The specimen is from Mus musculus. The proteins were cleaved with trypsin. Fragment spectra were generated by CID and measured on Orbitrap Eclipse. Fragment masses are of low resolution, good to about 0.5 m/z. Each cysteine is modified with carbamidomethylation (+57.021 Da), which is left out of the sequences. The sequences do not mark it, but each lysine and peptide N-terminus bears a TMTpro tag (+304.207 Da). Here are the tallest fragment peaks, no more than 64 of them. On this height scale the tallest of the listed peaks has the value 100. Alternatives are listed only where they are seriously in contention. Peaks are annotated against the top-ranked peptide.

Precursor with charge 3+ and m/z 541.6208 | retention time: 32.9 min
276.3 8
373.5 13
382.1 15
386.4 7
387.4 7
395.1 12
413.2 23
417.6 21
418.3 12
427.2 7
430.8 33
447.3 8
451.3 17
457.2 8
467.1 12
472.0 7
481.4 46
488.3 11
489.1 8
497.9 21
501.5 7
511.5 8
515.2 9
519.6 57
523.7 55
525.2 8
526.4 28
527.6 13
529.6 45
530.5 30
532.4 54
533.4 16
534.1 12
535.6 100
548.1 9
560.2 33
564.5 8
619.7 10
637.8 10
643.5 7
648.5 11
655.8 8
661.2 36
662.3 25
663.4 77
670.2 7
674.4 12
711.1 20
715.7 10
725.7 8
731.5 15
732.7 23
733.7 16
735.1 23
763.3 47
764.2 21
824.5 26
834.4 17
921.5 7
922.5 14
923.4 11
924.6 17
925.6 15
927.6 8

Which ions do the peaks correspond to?
276.3	y2 +TR
413.2	y3 +H
560.2	y4 +F
661.2	y5 +T
430.8	y7++ +AQ
488.3	y8++ +D
763.3	b4
834.4	b5 +A
417.6	b5++
532.4	b7++ +QT
674.4	b9++ +FH
395.1	y6++ or y3-H2O
535.6	p-H2O+++
764.2	b4 isotope

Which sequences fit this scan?
ETLDAQTFHTR (confident, 99%)

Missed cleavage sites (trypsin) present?
Missed sites: 0.

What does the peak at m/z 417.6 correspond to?
For m/z 417.6, the assignment is b5++: the first 5 residues (ETLDA), charge 2+.

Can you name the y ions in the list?
y2, y3, y4, y5, y7 and y8.

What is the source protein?
Hepatocyte growth factor receptor (Met, P16056), residues 266 to 276.